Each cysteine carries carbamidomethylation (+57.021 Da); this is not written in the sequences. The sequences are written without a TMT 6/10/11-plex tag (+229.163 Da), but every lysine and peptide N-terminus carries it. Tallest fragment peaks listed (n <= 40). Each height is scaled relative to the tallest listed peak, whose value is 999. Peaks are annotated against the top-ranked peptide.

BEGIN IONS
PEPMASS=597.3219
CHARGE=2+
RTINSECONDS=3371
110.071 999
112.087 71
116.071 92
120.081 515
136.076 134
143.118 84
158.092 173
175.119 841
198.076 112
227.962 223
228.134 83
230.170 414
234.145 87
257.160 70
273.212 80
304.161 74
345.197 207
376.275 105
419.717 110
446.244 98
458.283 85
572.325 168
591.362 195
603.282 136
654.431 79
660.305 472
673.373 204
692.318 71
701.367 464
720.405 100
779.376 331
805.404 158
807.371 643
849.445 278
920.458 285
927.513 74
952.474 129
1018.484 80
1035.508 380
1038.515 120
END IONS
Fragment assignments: 175.119 [y1] | 591.362 [y5] | 720.405 [y6] | 849.445 [y7] | 345.197 [b1] | 603.282 [b3] | 660.305 [b4] | 807.371 [b5] | 920.458 [b6] | 158.092 [y1-17] | 257.160 [y2-17] | 446.244 [a2] | 779.376 [a5] | 112.087 [immonium R-17] | 120.081 [immonium F] | 230.170 [cleaved tag]
Best match: DEEGFLVR
Confidence: almost certain
Chemical formula: C50[13C]4H85N12[15N]O17; Calculated monoisotopic mass: 1192.6291 Da; Precursor mass error: +0.1 ppm; From protein: Myosin heavy chain 95F (jar, Q01989); Observed mass: 1192.629 Da

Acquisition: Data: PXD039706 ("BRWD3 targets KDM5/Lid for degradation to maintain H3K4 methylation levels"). The sample was sourced from Drosophila melanogaster. 18-24 h embryos lysed in NP40 buffer; anti-HA magnetic bead IP; methanol/chloroform precipitation, trypsin digestion, TMT10plex labelling, pooled; MudPIT (C18/SCX) nanoLC-MS/MS with data-dependent HCD on Orbitrap. Experimental condition: material: embryos; time: 18-24 h after egg laying; extract: anti-HA immunoprecipitation; mixed conditions: BRWD3-HA IP and Oregon-R control IP, 3 replicates each. Digestion protease: trypsin. Fragmentation: HCD; instrument: Orbitrap Fusion.